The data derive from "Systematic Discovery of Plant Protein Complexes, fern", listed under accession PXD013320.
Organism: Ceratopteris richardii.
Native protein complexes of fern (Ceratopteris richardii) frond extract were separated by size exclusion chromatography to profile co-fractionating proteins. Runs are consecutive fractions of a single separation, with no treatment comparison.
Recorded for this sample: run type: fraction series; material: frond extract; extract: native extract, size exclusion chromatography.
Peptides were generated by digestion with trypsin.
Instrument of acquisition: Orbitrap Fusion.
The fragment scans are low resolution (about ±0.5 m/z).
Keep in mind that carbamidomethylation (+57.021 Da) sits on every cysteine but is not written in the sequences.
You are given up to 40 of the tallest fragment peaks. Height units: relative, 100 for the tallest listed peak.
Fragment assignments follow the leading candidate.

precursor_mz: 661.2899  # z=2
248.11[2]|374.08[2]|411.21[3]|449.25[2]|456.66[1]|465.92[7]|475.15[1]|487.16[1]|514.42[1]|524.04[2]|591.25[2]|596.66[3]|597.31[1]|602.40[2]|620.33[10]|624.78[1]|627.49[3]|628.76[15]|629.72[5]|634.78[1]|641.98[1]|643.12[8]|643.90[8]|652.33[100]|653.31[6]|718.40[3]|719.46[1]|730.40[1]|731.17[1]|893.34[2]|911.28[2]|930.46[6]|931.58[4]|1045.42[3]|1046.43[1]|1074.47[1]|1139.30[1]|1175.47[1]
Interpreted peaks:
248.11	y2
374.08	b3-H2O
411.21	y3
465.92	y8(2+)
596.66	y10(2+)
643.12	b6-H2O
652.33	parent-H2O(2+)
718.40	y6
719.46	y6 M+1
893.34	b8-H2O
911.28	b8
930.46	y8
931.58	y8 M+1
1045.42	y9
Assignment: EM(ox)DPDGHIYTK (0.99)
Modified residues: oxidation on M2
Error: -0.3 ppm
Matched intensity: 67%
Bond coverage: 6 of 10
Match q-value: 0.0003
Protein: Heterokaryon incompatibility domain-containing protein (KP509_17G057800, A0A8T2SX82)
Neutral mass: 1320.565 Da
Stretches of unproven order: P4-D5, G6-I8, T10-K11